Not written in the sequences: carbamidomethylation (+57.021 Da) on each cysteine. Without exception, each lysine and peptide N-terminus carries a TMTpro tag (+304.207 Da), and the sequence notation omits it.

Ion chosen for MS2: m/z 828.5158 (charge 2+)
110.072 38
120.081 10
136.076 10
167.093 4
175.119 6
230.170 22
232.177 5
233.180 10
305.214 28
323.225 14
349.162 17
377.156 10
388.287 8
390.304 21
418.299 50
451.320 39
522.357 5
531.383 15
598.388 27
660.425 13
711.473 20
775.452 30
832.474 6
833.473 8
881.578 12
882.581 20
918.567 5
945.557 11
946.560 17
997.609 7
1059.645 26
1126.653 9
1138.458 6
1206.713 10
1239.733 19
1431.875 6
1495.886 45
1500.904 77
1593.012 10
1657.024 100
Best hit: ILEN(deam)GLLFK (0.99)
Elemental formula: C66[13C]14H132N12[15N]4O20
Theoretical neutral mass: 1655.0155 Da
Mass error: +0.9 ppm
Cleavages seen: 8 of 8
Protein match: Glycerol-3-phosphate dehydrogenase [NAD(+)] (LOC103053874, A0A9F2R8B7)
Taxon: Python bivittatus
Stretches of unproven order: none
Peaks accounted for: 120.081: immonium F | 305.214: tag ion | 390.304: a1 | 418.299: b1 | 451.320: y1 | 531.383: b2 | 598.388: y2 | 660.425: b3 | 711.473: y3 | 775.452: b4 | 832.474: b5 | 881.578: y5 | 945.557: b6

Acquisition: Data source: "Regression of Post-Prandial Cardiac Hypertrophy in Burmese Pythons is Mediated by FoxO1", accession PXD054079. Material from Python bivittatus was analysed. The sample: material: heart ventricle tissue; mixed: pooled feeding timepoints (TMT multiplex). Proteolysis: trypsin. The measurements were made on Q Exactive HF-X. Fragment m/z values are singly charged equivalents where a charge could be assigned, and as recorded otherwise.